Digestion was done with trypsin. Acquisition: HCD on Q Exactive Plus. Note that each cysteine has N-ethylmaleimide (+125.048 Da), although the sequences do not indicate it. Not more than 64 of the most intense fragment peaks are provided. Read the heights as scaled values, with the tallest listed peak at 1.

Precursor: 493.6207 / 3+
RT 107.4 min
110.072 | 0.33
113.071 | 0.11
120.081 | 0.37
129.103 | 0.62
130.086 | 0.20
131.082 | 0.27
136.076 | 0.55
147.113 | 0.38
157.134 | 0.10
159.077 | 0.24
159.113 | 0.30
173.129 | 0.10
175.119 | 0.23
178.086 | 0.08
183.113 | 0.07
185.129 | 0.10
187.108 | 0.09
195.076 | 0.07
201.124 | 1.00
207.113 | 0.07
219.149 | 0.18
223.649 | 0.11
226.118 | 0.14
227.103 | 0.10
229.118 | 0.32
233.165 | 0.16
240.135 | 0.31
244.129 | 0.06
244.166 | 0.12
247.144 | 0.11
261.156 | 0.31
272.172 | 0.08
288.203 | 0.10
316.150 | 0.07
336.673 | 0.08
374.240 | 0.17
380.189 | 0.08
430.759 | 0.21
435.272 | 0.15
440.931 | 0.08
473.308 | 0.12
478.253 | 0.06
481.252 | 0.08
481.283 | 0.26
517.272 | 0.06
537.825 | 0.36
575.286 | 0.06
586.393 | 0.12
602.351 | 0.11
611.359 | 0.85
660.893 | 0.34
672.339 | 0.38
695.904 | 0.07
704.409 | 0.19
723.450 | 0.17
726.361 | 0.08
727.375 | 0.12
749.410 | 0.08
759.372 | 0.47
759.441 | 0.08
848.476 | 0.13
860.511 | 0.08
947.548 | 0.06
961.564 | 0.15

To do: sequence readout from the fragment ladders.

A neutral mass of 1477.840 Da follows from the precursor at m/z 493.6207 with charge 3+.

y-ion ladder, read starting at the C-terminus, from H2O plus a proton (19.018):
y1 147.113: +128.095 = K
y2 261.156: +114.043 = N
y3 374.240: +113.084 = L/I
y4 473.308: +99.068 = V
y5 586.393: +113.085 = L/I
y6 723.450: +137.057 = H
y7 860.511: +137.061 = H
y8 961.564: +101.053 = T
The gap from the last y ion to the whole peptide (MH+) is 517.28, which corresponds to a stretch that the mass alone does not identify

Reading, N- to C-terminus: [gap 517.28]THHLVLNK (unresolved stretches are given as masses). Mass does not tell L from I, so L stands for either.

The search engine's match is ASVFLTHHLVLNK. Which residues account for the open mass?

The gap of 517.28 is ASVFL, calculated 517.290.
Peptide mass: 1477.841 Da (calculated).

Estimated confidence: almost certain
Interpreted peaks: [(110.07, "imm. H"), (120.08, "imm. F"), (129.10, "y_1-H2O"), (130.09, "y_1-NH3"), (131.08, "y_2^2"), (147.11, "y_1"), (159.08, "b_2"), (159.11, "int. SV-CO"), (187.11, "int. SV"), (219.15, "int. VF-CO"), (240.14, "b_3-H2O"), (244.13, "y_2-NH3"), (247.14, "int. VF"), (261.16, "y_2"), (374.24, "y_3"), (430.76, "y_7^2"), (440.93, "y_11^3"), (473.31, "y_4"), (481.28, "y_8^2"), (537.83, "y_9^2"), (586.39, "y_5"), (602.35, "y_10-H2O^2"), (611.36, "y_10^2"), (660.89, "y_11^2"), (704.41, "y_12^2"), (723.45, "y_6"), (860.51, "y_7"), (961.56, "y_8")]